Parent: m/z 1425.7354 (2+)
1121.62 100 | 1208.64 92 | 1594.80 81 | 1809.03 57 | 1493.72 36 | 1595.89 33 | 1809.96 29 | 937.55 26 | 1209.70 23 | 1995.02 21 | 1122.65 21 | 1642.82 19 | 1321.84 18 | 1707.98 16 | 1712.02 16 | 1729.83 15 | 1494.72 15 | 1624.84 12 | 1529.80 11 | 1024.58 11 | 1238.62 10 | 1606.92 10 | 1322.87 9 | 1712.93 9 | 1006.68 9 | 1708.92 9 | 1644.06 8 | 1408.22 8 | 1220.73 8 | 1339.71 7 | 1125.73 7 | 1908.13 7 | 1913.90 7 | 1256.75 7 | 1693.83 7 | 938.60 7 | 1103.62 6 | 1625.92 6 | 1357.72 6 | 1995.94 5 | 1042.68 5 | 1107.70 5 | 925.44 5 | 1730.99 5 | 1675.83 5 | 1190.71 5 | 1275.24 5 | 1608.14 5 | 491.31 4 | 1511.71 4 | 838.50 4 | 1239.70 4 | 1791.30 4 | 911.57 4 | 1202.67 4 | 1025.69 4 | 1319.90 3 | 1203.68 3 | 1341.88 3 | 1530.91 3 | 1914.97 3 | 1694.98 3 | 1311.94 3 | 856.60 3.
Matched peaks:
491.31  y5
838.50  b9-H2O
856.60  b9
925.44  b10-H2O
937.55  y9
938.60  y9 isotope
1024.58  y10 or b11-H2O
1042.68  b11
1103.62  y11-H2O
1121.62  y11
1122.65  y11 isotope
1125.73  b12-H2O
1190.71  y12-H2O
1208.64  y12
1209.70  y12 isotope
1238.62  b13-H2O
1256.75  b13
1275.24  y26-H2O++
1319.90  y27++
1321.84  y13
1322.87  y13 isotope
1339.71  b14-H2O
1357.72  b14
1493.72  y15
1494.72  y15 isotope
1511.71  b16-H2O
1529.80  b16
1530.91  b16 isotope
1594.80  y16
1595.89  y16 isotope
1624.84  b17-H2O
1625.92  b17-H2O isotope
1642.82  b17
1707.98  y17
1708.92  y17 isotope
1712.02  b18-H2O
1712.93  b18-H2O isotope
1729.83  b18
1730.99  b18 isotope
1809.03  y18
1809.96  y18 isotope
1908.13  y19
1913.90  b20
1914.97  b20 isotope
1995.02  y20
1995.94  y20 isotope
Best candidate: LVALEDGGTSVTITGDISPSPSYVSLGSK (0.90)
Mods: none; Formula: C124H204N30O46; Precursor error: +0.6 ppm; Share of listed intensity explained: 89%; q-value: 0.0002; Measured neutral mass: 2849.456 Da

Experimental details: Peptides were generated by digestion with trypsin. Acquisition: CID on LTQ Orbitrap Velos. Fragments were measured at unit resolution, so match them within 0.5 m/z.